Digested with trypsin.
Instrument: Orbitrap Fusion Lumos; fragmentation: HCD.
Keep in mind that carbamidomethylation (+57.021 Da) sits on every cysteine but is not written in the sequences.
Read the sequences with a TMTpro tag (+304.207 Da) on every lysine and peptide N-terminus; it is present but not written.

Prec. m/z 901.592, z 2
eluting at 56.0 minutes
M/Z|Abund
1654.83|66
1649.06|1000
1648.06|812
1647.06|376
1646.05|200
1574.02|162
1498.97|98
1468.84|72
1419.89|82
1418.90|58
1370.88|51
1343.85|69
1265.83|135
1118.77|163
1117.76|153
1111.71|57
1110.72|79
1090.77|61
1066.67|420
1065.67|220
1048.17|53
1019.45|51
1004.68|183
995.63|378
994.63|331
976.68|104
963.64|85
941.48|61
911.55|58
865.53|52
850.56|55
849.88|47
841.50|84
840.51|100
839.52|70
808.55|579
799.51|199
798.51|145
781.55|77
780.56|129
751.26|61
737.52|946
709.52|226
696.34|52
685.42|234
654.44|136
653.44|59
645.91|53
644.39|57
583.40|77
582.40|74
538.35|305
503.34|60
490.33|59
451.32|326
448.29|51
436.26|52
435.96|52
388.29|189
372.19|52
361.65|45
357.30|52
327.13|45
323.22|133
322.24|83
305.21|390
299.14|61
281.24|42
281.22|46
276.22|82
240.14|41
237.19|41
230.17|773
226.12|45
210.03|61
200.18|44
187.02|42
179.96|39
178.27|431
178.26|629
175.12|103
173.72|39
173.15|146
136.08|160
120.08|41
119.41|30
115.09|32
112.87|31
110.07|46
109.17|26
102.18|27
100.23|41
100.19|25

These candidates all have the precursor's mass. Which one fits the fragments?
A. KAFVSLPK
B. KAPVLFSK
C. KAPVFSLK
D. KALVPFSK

B fits best. Count the b and y ions that match: 5 for A, 10 for B, 7 for C and 8 for D.

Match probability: 99%
Fragment matches:
737.52	b1
808.55	b2
305.21	cleaved tag
995.63	y6 isotope
994.63	y6
451.32	y1
538.35	y2
685.42	y3
709.52	a1
1065.67	y7
1004.68	b4
1118.77	b5 isotope
1117.76	b5
798.51	y4
780.56	a2
976.68	a4
120.08	immonium F